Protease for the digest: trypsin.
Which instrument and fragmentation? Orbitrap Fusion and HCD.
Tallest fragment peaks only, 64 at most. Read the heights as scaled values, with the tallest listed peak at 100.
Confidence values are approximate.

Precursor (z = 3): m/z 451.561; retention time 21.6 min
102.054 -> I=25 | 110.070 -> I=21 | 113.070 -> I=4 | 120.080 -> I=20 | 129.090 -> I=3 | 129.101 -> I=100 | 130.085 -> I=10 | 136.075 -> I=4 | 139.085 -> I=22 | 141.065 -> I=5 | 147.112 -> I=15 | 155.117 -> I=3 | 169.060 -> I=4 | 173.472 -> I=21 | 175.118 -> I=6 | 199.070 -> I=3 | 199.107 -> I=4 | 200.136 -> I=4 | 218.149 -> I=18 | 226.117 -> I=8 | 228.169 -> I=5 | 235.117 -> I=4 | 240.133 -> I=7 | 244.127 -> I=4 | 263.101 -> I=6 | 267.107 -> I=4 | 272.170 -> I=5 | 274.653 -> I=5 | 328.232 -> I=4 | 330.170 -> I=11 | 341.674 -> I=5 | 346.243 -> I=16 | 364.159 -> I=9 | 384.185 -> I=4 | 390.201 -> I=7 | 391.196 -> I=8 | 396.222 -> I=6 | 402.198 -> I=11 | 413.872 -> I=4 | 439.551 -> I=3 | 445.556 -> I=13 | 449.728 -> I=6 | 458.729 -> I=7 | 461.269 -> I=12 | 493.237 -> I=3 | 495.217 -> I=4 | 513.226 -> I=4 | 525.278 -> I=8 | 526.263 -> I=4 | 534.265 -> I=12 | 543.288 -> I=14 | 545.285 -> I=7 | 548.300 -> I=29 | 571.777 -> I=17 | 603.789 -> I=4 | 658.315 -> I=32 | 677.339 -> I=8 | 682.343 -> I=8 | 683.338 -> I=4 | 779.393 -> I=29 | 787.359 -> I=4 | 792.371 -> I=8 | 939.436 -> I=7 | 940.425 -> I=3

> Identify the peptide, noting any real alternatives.
EGVKFDESDKAK
Estimated confidence: 0.99

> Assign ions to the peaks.
a1 102.054
Imm-F 120.080
y1-H2O 129.101
y1-NH3 130.085
y1 147.112
b2-H2O 169.060
b4-NH3 2+ 199.107
y2-H2O 200.136
y2 218.149
VK internal 228.169
DK internal 244.127
FD internal 263.101
y5 2+ 274.653
y3-H2O 328.232
y6-H2O 2+ 330.170
y3 346.243
KFD internal 391.196
b4-H2O 396.222
SDKA internal 402.198
p-H2O 3+ 445.556
y4 461.269
y9 2+ 534.265
b5-H2O 543.288
y5 548.300
b6-H2O 658.315
y6 677.339
b7-H2O 787.359
y7 792.371
y8 939.436

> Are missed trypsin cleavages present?
2: after K4 and K10.

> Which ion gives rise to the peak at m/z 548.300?
The annotation at m/z 548.300 is y5, which stands for the last 5 residues (SDKAK), charge 1+.

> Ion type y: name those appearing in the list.
y1, y2, y3, y4, y5, y6, y7, y8 and y9.